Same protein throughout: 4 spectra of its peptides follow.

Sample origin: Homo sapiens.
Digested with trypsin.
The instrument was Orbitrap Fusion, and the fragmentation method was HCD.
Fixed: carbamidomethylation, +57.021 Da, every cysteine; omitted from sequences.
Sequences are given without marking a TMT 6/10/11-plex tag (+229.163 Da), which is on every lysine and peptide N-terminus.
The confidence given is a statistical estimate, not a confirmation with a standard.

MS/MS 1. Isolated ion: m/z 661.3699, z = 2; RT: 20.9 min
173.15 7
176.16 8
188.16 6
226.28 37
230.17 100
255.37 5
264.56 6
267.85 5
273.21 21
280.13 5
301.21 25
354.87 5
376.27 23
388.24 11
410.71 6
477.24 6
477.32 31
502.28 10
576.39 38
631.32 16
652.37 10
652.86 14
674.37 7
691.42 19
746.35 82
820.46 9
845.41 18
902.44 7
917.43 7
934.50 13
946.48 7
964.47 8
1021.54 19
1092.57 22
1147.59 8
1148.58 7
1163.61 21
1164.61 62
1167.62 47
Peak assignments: y1 +K at 376.27 | y2 +T at 477.32 | y3 +V at 576.39 | y4 +D at 691.42 | y5 +E at 820.46 | y6 +N at 934.50 | y7 +S at 1021.54 | b1 +A at 301.21 | b2 +S at 388.24 | b3 +N at 502.28 | b4 +E at 631.32 | b5 +D at 746.35 | b6 +V at 845.41 | b7 +T at 946.48 | a1 at 273.21 | prec-H2O 2+ at 652.37 | prec-NH3 2+ at 652.86 | intact tag at 230.17
Interpretation: ASNEDVTK
Chance of being right: 99%

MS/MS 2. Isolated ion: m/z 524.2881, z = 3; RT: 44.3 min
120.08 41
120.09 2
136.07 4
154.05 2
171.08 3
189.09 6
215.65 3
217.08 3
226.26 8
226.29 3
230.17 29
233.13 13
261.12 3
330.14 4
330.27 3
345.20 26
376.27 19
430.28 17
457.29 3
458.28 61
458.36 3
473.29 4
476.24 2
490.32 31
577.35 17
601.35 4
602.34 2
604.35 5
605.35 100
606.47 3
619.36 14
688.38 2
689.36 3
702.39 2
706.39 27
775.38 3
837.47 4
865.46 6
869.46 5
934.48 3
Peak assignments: y1 +K at 376.27 | y2 +N at 490.32 | y3 +E at 619.36 | y4 +S at 706.39 | y5 +Y at 869.46 | b1 +D at 345.20 | b2 +I at 458.28 | b3 +F at 605.35 | b4 +P at 702.39 | b5 +Y at 865.46 | y2-NH3 at 473.29 | y3-H2O at 601.35 | y4-H2O at 688.38 | y4-NH3 at 689.36 | b6-H2O at 934.48 | a2 at 430.28 | a3 at 577.35 | a5 at 837.47 | int. SE-CO at 189.09 | int. SE at 217.08 | int. PY-CO at 233.13 | int. PY at 261.12 | F immonium at 120.08 | Y immonium at 136.07 | intact tag at 230.17
Interpretation: DIFPYSENK
Chance of being right: 99%

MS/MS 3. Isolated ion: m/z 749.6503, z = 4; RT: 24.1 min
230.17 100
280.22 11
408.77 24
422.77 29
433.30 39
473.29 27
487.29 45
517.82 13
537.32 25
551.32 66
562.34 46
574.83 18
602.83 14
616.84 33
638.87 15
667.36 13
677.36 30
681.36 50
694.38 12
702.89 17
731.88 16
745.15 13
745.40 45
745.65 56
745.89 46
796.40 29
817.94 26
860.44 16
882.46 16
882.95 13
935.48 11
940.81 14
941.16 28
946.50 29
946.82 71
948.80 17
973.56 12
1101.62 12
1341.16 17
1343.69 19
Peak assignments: y2 +GK at 433.30 | y3 +E at 562.34 | y4 +D at 677.36 | y5 2+ +K at 517.82 | y6 2+ +N at 574.83 | y7 2+ +Q at 638.87 | y8 2+ +Q at 702.89 | y10 2+ +TE at 817.94 | y11 2+ +E at 882.46 | b3 2+ +KQE at 422.77 | b4 +E at 973.56 | b4 2+ at 487.29 | b5 +Q at 1101.62 | b5 2+ at 551.32 | b6 2+ +M at 616.84 | b7 2+ +E at 681.36 | b8 2+ +T at 731.88 | b9 2+ +E at 796.40 | b10 2+ +Q at 860.44 | y8-NH3 2+ at 694.38 | b7-H2O at 1343.69 | prec-H2O 4+ at 745.15 | prec-NH3 4+ at 745.40 | int. KD at 473.29 | intact tag at 230.17 | prec-NH3 4+ 13C at 745.65 | prec-NH3 4+ 13C2 at 745.89
Interpretation: KQEEQMETEQQNKDEGK
Chance of being right: 99%

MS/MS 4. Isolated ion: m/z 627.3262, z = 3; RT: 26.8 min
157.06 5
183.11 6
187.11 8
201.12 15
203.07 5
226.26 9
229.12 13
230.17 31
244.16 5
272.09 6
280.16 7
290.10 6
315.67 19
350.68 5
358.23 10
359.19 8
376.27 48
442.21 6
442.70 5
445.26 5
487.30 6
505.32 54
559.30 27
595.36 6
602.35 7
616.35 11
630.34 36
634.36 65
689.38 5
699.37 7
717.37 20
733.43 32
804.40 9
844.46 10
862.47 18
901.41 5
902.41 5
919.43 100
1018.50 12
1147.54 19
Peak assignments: y1 +K at 376.27 | y2 +E at 505.32 | y3 +E at 634.36 | y4 +V at 733.43 | y5 +E at 862.47 | b1 +Q at 358.23 | b2 +S at 445.26 | b3 +N at 559.30 | b4 +A at 630.34 | b5 +S at 717.37 | b6 +S at 804.40 | b7 +D at 919.43 | b8 +V at 1018.50 | b9 +E at 1147.54 | y2-H2O at 487.30 | y2-H2O 2+ at 244.16 | y3-H2O at 616.35 | y5-H2O at 844.46 | b5-H2O at 699.37 | b7-H2O at 901.41 | b7-NH3 at 902.41 | a4 at 602.35 | a5 at 689.38 | int. VE-CO at 201.12 | int. SD at 203.07 | int. VE at 229.12 | int. SSD-H2O at 272.09 | int. SSD at 290.10 | intact tag at 230.17
Interpretation: QSNASSDVEVEEK
Chance of being right: 99%

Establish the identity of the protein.
PC4 and SFRS1-interacting protein (PSIP1, O75475).

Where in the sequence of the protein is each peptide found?
DIFPYSENK (57-65), QSNASSDVEVEEK (101-113), ASNEDVTK (128-135), KQEEQMETEQQNKDEGK (317-333).

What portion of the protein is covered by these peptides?
covered=47; length=530 residues; coverage=9%